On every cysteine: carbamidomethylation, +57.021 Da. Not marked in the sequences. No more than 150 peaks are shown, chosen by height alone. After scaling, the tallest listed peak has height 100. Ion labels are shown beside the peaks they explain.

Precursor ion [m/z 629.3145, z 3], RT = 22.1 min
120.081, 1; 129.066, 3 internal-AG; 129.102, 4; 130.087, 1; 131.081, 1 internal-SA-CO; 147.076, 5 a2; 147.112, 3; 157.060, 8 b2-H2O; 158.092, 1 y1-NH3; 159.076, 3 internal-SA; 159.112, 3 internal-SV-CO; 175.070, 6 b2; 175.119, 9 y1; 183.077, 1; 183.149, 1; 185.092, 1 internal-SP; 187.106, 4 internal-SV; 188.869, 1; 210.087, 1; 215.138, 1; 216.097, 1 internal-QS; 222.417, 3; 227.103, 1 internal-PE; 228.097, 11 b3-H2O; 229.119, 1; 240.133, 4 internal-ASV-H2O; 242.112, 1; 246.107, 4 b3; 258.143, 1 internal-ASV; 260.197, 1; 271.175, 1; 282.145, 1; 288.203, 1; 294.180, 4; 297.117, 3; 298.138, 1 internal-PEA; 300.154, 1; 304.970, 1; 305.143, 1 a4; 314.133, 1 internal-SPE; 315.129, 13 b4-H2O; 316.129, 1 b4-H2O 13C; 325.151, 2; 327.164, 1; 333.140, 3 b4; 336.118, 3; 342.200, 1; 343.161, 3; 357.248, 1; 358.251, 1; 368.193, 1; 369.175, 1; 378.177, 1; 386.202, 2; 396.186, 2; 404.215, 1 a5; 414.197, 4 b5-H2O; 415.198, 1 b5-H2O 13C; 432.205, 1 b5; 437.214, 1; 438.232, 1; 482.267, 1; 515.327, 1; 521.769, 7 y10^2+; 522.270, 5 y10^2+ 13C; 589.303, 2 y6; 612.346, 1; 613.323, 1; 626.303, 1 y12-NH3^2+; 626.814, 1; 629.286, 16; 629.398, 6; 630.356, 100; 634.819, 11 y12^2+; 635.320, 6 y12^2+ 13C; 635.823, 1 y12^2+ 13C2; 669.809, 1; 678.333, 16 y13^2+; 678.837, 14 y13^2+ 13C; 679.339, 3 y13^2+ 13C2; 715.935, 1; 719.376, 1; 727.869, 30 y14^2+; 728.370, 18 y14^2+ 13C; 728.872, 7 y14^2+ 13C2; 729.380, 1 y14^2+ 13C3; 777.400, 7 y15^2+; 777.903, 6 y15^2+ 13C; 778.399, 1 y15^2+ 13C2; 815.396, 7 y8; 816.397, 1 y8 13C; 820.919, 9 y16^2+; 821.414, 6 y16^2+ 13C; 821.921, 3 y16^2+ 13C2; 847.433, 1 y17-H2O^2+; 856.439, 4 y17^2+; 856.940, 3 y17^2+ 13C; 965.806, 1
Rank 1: SSASVVSPEARPEAQSAGR
Confidence: 0.99
Calculated monoisotopic mass: 1884.9290 Da | Share of listed intensity explained: 59% | Bonds covered: 10 of 18 | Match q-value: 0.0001 | Protein: EZH inhibitory protein (Ezhip, B1B0V2) | Residues: 352-370 | Order taken from the database: P8-E9, A10-R11, P12-E13, A14-G18

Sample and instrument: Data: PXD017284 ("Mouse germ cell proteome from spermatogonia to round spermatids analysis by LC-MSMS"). The sample comes from Mus musculus. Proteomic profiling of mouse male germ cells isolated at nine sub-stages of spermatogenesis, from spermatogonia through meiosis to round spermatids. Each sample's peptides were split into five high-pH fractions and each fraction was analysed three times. Recorded for this sample: material: male germ cells; fraction: fraction 1. Proteolysis: trypsin. The mass spectrometer used was Q Exactive HF, with HCD as the fragmentation method.